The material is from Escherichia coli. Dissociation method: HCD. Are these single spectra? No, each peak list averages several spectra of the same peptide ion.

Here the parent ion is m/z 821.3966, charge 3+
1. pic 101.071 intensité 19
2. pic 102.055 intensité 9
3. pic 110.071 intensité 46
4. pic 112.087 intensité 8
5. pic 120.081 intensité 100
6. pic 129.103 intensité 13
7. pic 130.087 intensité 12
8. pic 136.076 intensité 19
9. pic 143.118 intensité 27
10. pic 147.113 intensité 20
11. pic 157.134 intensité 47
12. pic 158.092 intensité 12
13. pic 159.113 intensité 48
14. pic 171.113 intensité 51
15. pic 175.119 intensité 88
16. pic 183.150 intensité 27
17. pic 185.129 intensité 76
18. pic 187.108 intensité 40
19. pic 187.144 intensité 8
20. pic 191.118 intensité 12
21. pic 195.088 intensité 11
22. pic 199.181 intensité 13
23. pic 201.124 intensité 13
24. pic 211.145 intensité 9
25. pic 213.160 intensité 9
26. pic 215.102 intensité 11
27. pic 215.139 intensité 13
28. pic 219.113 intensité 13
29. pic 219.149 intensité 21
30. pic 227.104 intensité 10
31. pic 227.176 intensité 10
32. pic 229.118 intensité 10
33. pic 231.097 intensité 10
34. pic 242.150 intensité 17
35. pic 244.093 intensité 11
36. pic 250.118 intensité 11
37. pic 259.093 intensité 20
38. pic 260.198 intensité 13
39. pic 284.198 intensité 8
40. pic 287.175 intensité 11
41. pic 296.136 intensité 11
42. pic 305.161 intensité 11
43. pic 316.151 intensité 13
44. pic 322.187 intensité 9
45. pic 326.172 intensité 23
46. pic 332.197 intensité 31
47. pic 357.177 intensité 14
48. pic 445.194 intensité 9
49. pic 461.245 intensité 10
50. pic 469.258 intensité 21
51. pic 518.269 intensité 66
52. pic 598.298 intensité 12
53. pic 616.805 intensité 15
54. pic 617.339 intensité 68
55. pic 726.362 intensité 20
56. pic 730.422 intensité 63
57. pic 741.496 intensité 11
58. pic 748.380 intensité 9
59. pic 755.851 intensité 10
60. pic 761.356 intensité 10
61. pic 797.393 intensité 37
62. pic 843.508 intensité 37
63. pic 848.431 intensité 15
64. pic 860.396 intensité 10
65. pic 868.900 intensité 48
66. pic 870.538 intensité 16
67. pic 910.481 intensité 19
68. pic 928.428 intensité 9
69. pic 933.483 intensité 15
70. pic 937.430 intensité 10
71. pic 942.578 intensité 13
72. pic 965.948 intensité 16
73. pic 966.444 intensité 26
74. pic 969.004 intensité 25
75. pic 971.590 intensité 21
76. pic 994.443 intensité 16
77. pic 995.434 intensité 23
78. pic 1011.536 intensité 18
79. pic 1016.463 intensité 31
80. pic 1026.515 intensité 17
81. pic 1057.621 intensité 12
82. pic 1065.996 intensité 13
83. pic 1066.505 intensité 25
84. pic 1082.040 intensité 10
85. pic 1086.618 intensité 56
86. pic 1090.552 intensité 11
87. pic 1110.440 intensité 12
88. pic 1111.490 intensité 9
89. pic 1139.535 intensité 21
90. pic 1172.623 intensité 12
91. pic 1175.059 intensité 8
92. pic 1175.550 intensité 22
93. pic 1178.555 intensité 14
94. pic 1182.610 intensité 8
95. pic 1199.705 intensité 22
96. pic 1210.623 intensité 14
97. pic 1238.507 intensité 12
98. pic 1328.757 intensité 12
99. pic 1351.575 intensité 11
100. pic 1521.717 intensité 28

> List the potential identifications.
IAFVTGHPEYDAQTLAQEFFR, carrying a sodium ion in place of a proton (+21.982 Da) at an undetermined site
Estimated confidence: 99%

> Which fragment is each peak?
120.081 is imm(F) | 175.119 is y1 | 185.129 is b2 | 157.134 is a2 | 110.071 is imm(H) | 797.393 is y6 | 1016.463 is y17^2 | 332.197 is b3 | 966.444 is y16^2 iso1 | 1066.505 is y18^2 iso1 | 1175.550 is y20^2 iso1 | 1139.535 is y19^2 | 469.258 is y3 | 726.362 is y5 | 910.481 is y7 | 101.071 is imm(Q) | 136.076 is imm(Y) | 1011.536 is y8 | 965.948 is y16^2 | 1210.623 is y10 | 1065.996 is y18^2 | 598.298 is y4 | 158.092 is y1-17 | 296.136 is TGH internal | 305.161 is y2-17 | 937.430 is y15^2 | 860.396 is b16-17^2 | 322.187 is y2 | 928.428 is y15-18^2 | 102.055 is imm(E) | 1175.059 is y20^2 | 112.087 is imm(R-17)

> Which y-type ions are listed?
y1, y2, y3, y4, y5, y6, y7, y8, y10, y15, y16, y17, y18, y19 and y20.